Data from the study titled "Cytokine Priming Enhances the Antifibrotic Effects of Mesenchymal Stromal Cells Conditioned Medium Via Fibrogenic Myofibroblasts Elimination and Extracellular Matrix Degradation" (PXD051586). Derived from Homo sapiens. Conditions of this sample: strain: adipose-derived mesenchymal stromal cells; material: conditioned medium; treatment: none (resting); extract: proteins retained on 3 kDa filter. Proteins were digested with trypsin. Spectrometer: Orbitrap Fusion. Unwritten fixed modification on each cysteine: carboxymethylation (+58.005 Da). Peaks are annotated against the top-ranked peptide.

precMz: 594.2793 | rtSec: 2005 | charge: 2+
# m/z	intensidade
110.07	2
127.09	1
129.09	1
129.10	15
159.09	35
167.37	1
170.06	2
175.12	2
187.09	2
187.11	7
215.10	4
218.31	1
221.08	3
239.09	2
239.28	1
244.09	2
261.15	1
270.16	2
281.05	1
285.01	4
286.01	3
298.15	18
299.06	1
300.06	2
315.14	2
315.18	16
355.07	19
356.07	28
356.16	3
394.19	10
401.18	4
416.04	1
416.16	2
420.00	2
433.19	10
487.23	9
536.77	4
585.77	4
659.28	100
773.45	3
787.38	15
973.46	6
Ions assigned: 175.12 (y1); 433.19 (y3); 659.28 (y5); 787.38 (y6); 394.19 (y6++); 973.46 (y7); 487.23 (y7++); 536.77 (y8++); 215.10 (b2); 401.18 (b3); 416.16 (y3-NH3); 187.11 (a2); 585.77 (p-NH3++); 315.18 (int WK); 159.09 (W immonium)
Match: DVWKPEPCR, confident, 99%
Calculated mass: 1186.5441 Da; Mass error: -0.0 ppm; Matched intensity: 65%; Backbone bonds with an ion: 6 of 8; Neutral mass: 1186.544 Da; Stretches of unproven order: P5-E6, P7-C8